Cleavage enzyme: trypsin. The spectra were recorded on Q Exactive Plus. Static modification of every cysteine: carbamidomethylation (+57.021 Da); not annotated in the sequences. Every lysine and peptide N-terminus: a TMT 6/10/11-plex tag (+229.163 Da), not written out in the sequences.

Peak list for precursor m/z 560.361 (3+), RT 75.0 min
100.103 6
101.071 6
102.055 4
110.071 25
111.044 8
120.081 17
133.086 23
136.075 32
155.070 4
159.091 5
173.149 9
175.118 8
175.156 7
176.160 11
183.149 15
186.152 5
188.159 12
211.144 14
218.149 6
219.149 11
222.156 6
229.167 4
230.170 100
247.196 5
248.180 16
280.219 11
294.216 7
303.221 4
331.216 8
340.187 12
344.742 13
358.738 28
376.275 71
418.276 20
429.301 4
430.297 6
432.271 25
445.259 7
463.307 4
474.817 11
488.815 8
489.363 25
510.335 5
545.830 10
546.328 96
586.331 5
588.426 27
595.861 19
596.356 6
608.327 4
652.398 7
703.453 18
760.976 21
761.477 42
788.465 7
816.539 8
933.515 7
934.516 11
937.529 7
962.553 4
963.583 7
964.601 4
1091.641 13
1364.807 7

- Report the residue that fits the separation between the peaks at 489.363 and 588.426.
  Difference 99.063, in line with valine (V) (residue mass 99.068).

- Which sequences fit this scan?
  KEFLDVIK
Match confidence: 99%

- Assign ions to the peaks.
  102.055  imm. E
120.081  imm. F
230.170  tag ion
294.216  b1^2
358.738  b2^2
376.275  y1
432.271  b3^2
488.815  b4^2
489.363  y2
546.328  b5^2
588.426  y3
595.861  b6^2
652.398  b7^2
703.453  y4
816.539  y5
1091.641  b5